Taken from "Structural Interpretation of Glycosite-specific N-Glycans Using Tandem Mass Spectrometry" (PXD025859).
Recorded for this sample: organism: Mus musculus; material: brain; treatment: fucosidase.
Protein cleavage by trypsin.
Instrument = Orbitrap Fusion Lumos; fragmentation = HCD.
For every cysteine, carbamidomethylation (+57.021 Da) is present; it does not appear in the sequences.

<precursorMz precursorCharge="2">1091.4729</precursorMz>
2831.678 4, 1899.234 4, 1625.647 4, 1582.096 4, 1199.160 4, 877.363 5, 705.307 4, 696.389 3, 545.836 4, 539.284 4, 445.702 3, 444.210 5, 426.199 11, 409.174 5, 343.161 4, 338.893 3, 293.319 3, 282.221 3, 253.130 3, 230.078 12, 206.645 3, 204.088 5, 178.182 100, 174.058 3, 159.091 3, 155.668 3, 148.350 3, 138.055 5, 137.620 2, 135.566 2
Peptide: DNLTLWTSDMQGDGEEQN(deam)K (low, 60%) / DNLTLWTSDMQGDGEEQ(deam)NK (very low, 30%)
These differ only in where the modification sits.
Observed mass: 2180.931 Da
Peak labels, assuming the first:
ion	m/z
imm W	159.091
b2	230.078
b3	343.161
b4-H2O	426.199
b4	444.210
b5-H2O	539.284
y6	705.307
y8	877.363
y14	1625.647